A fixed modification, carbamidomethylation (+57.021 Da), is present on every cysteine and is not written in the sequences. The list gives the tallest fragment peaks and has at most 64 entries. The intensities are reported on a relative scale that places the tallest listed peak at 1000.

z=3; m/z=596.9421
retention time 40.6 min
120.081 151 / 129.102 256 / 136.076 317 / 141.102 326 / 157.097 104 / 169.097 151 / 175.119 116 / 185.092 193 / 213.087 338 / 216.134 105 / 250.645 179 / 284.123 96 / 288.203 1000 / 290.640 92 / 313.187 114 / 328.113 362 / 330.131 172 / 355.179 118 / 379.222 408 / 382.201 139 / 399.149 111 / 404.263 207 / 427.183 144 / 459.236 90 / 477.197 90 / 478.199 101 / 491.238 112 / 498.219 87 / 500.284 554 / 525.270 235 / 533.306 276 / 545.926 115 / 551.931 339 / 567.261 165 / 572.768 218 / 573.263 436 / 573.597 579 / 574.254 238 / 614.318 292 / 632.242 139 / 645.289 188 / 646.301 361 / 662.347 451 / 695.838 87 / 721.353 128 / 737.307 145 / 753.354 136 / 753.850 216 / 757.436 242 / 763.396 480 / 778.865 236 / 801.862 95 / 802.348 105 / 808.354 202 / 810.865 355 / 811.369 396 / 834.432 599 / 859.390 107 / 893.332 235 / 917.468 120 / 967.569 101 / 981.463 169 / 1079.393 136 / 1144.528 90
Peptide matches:
1) APDDVFYM(+15.99)ATEETRK: 0.99
Modifications: oxidation on M8
Molecular formula: C77H117N19O28S
Calculated monoisotopic mass: 1787.8036 Da
Intensity explained: 62%
Bond coverage: 12 of 14
Protein: Metastasis-associated protein MTA1 (MTA1, Q13330)
Residues: 653-667
Taxon: Homo sapiens
Assignments:
| m/z | ion |
|---|---|
| 120.081 | immonium F |
| 129.102 | y(1)-H2O |
| 136.076 | immonium Y |
| 141.102 | a(2) |
| 169.097 | b(2) |
| 284.123 | b(3) |
| 328.113 | internal PDD |
| 330.131 | internal DDV |
| 382.201 | y(6)++ |
| 399.149 | b(4) |
| 404.263 | y(3) |
| 427.183 | internal PDDV |
| 459.236 | y(8)-CH4SO++ |
| 477.197 | internal DDVF |
| 491.238 | y(8)++ |
| 498.219 | b(5) |
| 533.306 | y(4) |
| 572.768 | y(9)++ |
| 573.263 | y(14)+++ |
| 573.597 | y(14)+++ iso1 |
| 574.254 | internal PDDVF |
| 645.289 | b(6) |
| 646.301 | y(10)++ |
| 662.347 | y(5) |
| 695.838 | y(11)++ |
| 721.353 | y(12)-CH4SO++ |
| 753.354 | y(12)++ |
| 753.850 | y(12)++ iso1 |
| 763.396 | y(6) |
| 778.865 | y(13)-CH4SO++ |
| 801.862 | y(13)-H2O++ |
| 802.348 | y(13)-NH3++ |
| 808.354 | b(7) |
| 810.865 | y(13)++ |
| 811.369 | y(13)++ iso1 |
| 834.432 | y(7) |
| 859.390 | y(14)++ |
| 917.468 | y(8)-CH4SO |
| 981.463 | y(8) |
| 1144.528 | y(9) |

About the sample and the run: Source organism: Homo sapiens. Fragment ions were generated by HCD.